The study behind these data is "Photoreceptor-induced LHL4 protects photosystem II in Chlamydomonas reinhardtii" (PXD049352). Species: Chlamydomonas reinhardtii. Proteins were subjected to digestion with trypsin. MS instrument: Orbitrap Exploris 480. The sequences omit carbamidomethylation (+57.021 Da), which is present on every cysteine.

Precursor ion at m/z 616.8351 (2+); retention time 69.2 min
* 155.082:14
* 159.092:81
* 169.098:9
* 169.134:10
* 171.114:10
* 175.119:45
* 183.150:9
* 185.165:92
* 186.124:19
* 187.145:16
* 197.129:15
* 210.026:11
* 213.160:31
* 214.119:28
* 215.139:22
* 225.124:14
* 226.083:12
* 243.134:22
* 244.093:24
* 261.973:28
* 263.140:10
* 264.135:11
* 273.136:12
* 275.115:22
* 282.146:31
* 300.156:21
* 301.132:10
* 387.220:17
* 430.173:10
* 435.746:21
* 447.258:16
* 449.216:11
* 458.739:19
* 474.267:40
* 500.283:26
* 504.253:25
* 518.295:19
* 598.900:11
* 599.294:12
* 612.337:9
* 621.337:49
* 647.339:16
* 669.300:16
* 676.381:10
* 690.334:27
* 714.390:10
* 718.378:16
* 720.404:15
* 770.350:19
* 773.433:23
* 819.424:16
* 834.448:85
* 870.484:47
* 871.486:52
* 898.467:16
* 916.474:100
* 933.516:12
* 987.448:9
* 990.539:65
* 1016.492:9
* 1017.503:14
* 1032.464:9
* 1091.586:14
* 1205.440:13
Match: [Acetyl]-VTGVNVFPTTR (medium)
Precursor neutral mass: 1231.656 Da
Interpreted peaks:
mz,ion
175.119,y1
215.139,a2
225.124,b2-H2O
243.134,b2
282.146,b3-H2O
300.156,b3
474.267,y4
612.337,b6
621.337,y5
720.404,y6
834.448,y7
933.516,y8
990.539,y9
1091.586,y10